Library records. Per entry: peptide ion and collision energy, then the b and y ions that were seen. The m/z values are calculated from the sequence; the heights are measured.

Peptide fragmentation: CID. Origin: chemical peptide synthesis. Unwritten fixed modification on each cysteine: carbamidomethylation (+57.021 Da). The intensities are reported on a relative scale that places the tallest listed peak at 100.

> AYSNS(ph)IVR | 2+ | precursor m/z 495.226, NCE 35
175.119	27	y1
235.108	48	b2
274.187	42	y2
277.639	2	y4++
322.140	8	b3
378.176	2	y6++
387.271	24	y3
436.183	10	b4
459.708	26	y7++
554.270	2	y4
603.181	6	b5
668.313	3	y5
716.265	3	b6
755.345	100	y6
815.333	7	b7
918.408	1	y7

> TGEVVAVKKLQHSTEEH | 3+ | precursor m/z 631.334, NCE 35
285.119	5	y2
288.119	15	b3
370.154	4	y6++
387.187	13	b4
414.162	2	y3
486.256	6	b5
490.725	3	y8++
513.321	2	b10++
515.210	4	y4
554.773	8	y9++
557.293	8	b6
577.351	3	b11++
602.242	12	y5
618.820	8	y10++
645.880	5	b12++
656.361	4	b7
668.354	25	y11++
689.396	4	b13++
703.873	72	y12++
739.301	12	y6
739.920	7	b14++
753.407	100	y13++
784.456	2	b8
802.941	44	y14++
804.441	36	b15++
867.359	22	y7
868.963	51	b16++
895.973	10	y16++
912.551	3	b9
980.443	3	y8
1108.538	7	y9
1153.694	1	b11

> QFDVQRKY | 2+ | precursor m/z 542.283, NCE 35
347.206	100	y5++
391.161	33	b3
451.746	100	b7++
478.253	33	y7++
490.230	33	b4
594.336	33	y4
693.404	100	y5
808.431	67	y6